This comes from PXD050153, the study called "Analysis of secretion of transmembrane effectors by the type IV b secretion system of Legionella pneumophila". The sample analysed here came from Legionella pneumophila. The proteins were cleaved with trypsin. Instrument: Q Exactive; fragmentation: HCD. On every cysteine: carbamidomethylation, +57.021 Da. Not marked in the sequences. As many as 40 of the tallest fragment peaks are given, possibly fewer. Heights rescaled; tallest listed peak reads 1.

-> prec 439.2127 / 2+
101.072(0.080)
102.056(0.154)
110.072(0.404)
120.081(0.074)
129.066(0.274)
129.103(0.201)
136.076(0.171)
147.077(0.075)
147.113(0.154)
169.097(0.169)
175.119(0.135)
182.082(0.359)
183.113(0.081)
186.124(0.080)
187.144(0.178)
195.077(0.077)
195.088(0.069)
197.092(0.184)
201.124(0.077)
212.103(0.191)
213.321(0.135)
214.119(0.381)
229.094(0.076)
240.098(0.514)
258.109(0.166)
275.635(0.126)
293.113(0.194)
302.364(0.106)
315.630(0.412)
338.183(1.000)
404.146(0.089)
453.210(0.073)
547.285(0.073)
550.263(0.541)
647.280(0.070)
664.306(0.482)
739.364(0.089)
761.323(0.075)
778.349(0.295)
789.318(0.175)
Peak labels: 136.076 is Y immonium, 175.119 is y(1), 186.124 is a(2), 197.092 is b(2)-NH3, 212.103 is NP internal, 214.119 is b(2), 229.094 is NN internal, 275.635 is y(4)^2, 338.183 is y(2), 453.210 is y(3), 550.263 is y(4), 647.280 is y(5)-NH3, 664.306 is y(5), 761.323 is y(6)-NH3, 778.349 is y(6)
Hits: {"VNNPDYR": "99%"}
PTMs: none
Elemental formula: C37H56N12O13
Error: +2.1 ppm
Backbone bonds with an ion: 6 of 6
Precursor neutral mass: 876.411 Da
Order taken from the database: none